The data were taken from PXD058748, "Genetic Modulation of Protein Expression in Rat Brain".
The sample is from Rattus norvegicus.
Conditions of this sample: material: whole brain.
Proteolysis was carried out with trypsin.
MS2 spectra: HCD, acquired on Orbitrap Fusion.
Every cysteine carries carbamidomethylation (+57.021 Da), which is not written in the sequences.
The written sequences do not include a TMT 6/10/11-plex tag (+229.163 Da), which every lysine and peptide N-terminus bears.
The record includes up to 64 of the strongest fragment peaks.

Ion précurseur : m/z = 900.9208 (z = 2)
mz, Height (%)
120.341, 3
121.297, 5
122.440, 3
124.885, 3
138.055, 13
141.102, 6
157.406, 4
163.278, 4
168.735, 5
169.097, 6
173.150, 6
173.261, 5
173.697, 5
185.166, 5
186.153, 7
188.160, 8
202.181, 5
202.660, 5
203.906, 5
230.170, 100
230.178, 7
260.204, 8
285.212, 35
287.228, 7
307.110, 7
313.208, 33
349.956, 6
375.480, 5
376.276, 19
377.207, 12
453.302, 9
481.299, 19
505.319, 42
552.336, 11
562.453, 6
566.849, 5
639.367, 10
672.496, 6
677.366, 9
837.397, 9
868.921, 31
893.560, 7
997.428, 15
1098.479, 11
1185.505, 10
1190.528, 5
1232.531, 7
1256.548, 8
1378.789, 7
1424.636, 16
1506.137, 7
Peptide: M(ox)PAASTCCGDEK (confidence 0.99)
PTMs: oxidation on M1; Intensity explained: 56%; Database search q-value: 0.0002; Observed mass: 1799.827 Da
Annotated peaks:
230.170 → intact tag
505.319 → y2
868.921 → p-CH4SO++
481.299 → b3-CH4SO
376.276 → y1
1424.636 → y11
997.428 → y6
377.207 → b1
552.336 → b4-CH4SO
1098.479 → y7
639.367 → b5-CH4SO
1185.505 → y8
837.397 → y5
677.366 → y4
1256.548 → y9
1232.531 → b10-CH4SO